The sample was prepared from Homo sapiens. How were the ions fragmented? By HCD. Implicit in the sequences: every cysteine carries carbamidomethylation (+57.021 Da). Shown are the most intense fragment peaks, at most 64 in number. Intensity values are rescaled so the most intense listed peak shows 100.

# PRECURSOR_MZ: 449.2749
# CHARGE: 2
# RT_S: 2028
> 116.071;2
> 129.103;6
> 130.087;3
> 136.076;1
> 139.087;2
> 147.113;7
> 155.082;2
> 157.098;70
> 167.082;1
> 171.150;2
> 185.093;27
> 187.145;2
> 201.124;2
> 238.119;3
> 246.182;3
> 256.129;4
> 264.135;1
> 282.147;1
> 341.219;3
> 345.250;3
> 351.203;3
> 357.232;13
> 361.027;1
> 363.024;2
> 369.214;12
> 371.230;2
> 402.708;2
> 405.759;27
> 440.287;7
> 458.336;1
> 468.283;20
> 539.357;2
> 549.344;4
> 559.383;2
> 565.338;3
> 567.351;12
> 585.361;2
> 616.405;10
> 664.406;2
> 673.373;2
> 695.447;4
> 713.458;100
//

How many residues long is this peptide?
9 residues in total.

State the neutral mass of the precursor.
Take the m/z, subtract 1.00728, multiply what remains by 2, and you get 896.535 Da.

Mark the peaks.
{"147.113": "y(1)", "246.182": "y(2)", "345.250": "y(3)", "458.336": "y(4)", "559.383": "y(5)", "616.405": "y(6)", "713.458": "y(7)", "357.232": "y(7)++", "405.759": "y(8)++", "185.093": "b(2)", "282.147": "b(3)", "129.103": "y(1)-H2O", "130.087": "y(1)-NH3", "695.447": "y(7)-H2O", "167.082": "b(2)-H2O", "264.135": "b(3)-H2O", "157.098": "a(2)", "155.082": "internal PG", "238.119": "internal PGT-H2O", "256.129": "internal PGT", "369.214": "internal PGTL", "371.230": "internal GTLV", "468.283": "internal PGTLV", "565.338": "internal PPGTLV", "567.351": "internal PGTLVV"}

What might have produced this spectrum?
SPPGTLVVK
Probability correct: 0.99

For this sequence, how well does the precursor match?
We calculate m/z 449.2738, so the error is +2.4 ppm.